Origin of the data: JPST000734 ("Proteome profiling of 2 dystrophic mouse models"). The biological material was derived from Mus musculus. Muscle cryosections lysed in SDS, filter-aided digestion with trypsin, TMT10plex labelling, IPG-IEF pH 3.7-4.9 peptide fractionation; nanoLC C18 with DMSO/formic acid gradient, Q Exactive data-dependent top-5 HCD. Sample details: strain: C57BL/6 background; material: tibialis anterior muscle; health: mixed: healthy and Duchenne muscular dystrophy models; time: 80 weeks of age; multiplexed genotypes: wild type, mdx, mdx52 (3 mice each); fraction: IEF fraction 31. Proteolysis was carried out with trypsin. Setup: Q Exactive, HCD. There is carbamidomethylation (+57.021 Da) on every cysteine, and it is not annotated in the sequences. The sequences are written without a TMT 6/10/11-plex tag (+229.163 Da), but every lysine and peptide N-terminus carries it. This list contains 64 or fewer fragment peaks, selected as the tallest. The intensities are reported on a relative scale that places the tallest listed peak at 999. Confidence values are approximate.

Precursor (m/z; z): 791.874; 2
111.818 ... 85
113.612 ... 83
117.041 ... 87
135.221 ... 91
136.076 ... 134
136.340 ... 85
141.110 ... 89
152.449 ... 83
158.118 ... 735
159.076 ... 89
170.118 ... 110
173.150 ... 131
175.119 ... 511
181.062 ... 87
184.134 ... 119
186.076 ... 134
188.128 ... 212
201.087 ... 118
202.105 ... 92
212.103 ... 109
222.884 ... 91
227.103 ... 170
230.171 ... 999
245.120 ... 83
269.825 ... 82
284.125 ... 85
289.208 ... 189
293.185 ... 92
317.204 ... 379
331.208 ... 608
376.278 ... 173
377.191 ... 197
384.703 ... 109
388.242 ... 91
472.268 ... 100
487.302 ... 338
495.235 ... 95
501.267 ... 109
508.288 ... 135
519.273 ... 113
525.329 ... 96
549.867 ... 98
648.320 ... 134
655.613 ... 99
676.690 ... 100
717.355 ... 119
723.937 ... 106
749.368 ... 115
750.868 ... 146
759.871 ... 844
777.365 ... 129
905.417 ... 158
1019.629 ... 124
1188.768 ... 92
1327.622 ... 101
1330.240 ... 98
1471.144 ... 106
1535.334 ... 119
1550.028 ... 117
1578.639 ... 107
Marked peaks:
mz,ion
175.119,y1 +R
331.208,y3 +VG
317.204,b1 +S
519.273,b2 +W[Oxidation]
648.320,b3 +E
777.365,b4 +E
905.417,b5 +Q
501.267,b2-H2O
289.208,a1
749.368,a4
759.871,precursor-CH4SO++
230.171,whole tag
Leading candidate: SW[Oxidation]EEQM[Oxidation]AEVGR - very likely, 90%
Modifications: oxidation on W2 and oxidation on M6 | Elemental formula: C63[13C]4H104N17[15N]O24S | Calculated monoisotopic mass: 1581.7296 Da | Matched intensity: 41% | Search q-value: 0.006 | Organism: Mus musculus | Order not shown by the fragments: M6-E8, V9-G10